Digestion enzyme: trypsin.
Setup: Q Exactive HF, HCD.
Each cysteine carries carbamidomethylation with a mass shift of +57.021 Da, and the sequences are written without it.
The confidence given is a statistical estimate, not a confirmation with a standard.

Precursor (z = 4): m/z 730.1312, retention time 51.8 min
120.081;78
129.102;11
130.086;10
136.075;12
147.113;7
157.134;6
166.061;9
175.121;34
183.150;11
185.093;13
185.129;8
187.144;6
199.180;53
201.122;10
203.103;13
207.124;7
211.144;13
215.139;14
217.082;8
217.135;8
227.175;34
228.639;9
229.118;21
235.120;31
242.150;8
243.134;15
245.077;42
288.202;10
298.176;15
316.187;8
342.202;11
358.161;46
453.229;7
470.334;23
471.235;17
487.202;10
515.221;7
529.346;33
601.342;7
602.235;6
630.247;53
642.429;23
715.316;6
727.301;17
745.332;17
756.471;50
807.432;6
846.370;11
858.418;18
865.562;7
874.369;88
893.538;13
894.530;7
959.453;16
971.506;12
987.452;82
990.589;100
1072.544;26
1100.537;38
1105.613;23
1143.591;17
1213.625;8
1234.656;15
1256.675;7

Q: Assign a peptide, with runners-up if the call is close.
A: DRNEDPFIILLDELEDPHNLGAILR [very strong, 99%]

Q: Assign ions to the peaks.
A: 120.081 [immonium F] | 157.134 [internal AI-CO] | 175.121 [y1] | 185.129 [internal AI] | 199.180 [internal II-CO] | 201.122 [internal LD-CO] | 207.124 [internal PH-CO] | 215.139 [internal EL-CO] | 217.082 [internal ED-CO] | 227.175 [internal II] | 229.118 [internal LD] | 235.120 [internal PH] | 242.150 [internal LGA] | 243.134 [internal EL] | 245.077 [internal ED] | 288.202 [y2] | 342.202 [internal LLD] | 358.161 [internal LDE] | 487.202 [internal DELE] | 515.221 [b4] | 529.346 [y5] | 630.247 [b5] | 642.429 [y6] | 727.301 [b6] | 756.471 [y7] | 846.370 [a7] | 874.369 [b7] | 893.538 [y8] | 959.453 [a8] | 987.452 [b8] | 990.589 [y9] | 1072.544 [a9] | 1100.537 [b9] | 1105.613 [y10] | 1213.625 [b10] | 1234.656 [y11]